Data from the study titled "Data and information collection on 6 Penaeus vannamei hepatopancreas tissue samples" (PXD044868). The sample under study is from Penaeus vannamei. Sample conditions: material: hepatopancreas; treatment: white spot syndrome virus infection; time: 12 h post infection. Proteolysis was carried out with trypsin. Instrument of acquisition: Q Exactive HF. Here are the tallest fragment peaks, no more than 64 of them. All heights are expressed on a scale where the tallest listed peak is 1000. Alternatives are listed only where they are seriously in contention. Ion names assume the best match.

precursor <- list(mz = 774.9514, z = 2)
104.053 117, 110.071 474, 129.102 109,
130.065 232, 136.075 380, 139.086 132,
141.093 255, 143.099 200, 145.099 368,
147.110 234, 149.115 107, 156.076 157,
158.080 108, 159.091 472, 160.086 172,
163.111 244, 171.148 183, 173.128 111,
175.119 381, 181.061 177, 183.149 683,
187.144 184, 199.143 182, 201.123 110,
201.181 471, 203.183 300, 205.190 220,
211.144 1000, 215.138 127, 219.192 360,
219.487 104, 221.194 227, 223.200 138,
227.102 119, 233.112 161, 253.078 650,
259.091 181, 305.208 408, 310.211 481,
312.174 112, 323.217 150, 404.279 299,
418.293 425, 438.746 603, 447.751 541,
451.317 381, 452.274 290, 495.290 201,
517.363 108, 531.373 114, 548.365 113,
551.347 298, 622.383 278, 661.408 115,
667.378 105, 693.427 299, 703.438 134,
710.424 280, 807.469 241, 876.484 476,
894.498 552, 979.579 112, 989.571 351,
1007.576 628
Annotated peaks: {"233.112": "y2", "452.274": "b1", "551.347": "b2", "622.383": "b3", "693.427": "b4", "807.469": "b5", "876.484": "b6-H2O", "894.498": "b6", "979.579": "a7", "989.571": "b7-H2O", "1007.576": "b7"}
Shortlist:
#1 [+304.2054]-FVAANSLPLVVD - 99%
Molecular formula: C65[13C]7H117N16[15N]O20 | Precursor mass error: +1.1 ppm | Explained intensity: 21% | Order taken from the database: P8-V10, V11-D12